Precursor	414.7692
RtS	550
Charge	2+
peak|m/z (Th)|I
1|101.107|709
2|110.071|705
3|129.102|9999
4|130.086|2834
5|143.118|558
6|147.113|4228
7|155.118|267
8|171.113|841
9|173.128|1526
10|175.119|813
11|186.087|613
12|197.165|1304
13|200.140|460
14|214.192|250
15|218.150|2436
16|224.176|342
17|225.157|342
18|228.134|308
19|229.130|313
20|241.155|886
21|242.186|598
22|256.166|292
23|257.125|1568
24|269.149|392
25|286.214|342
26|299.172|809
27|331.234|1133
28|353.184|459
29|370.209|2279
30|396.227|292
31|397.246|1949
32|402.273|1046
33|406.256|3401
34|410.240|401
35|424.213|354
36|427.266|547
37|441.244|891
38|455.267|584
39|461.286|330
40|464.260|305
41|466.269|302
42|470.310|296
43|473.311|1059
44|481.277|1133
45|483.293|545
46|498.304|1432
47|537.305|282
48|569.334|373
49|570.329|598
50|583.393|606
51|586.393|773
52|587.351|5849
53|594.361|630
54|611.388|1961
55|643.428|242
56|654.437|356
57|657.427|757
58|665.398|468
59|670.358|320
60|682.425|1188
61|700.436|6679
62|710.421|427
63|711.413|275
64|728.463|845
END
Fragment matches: y1 +K at 147.113 | y2 +A at 218.150 | y3 +L at 331.234 | y4 +A at 402.273 | y5 +A at 473.311 | y6 +N at 587.351 | y7 +L at 700.436 | b2 +KL at 242.186 | b4 +NA at 427.266 | b5 +A at 498.304 | b6 +L at 611.388 | b7 +A at 682.425 | y1-H2O at 129.102 | y1-NH3 at 130.086 | y2-H2O at 200.140 | y6-NH3 at 570.329 | b2-H2O at 224.176 | b2-NH3 at 225.157 | b4-NH3 at 410.240 | b5-NH3 at 481.277 | b6-NH3 at 594.361 | b7-NH3 at 665.398 | a1 at 101.107 | a2 at 214.192 | a5 at 470.310 | a6 at 583.393 | parent-NH3 2+ at 406.256 | internal-NA at 186.087 | internal-LN at 228.134 | internal-AAL at 256.166 | internal-NAA at 257.125 | internal-LNA at 299.172 | internal-LNAA at 370.209
Assignment: KLNAALAK (prob. 99%)
Formula: C37H69N11O10; Calculated monoisotopic mass: 827.5229 Da; Backbone bonds with an ion: 7 of 7; Source protein: ATP synthase gamma chain (atpG, B2UNX5); Protein positions: 114-121; Taxon: Akkermansia muciniphila; Precursor neutral mass: 827.524 Da

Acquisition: The origin of the sample is Akkermansia muciniphila ATCC BAA-835. Experimental condition: strain: MucT (ATCC BAA-835); material: cells; medium: basal medium; treatment: vehicle control; time: 12 h. Peptides were produced with trypsin as the protease. Data were collected with HCD fragmentation on Orbitrap Exploris 480.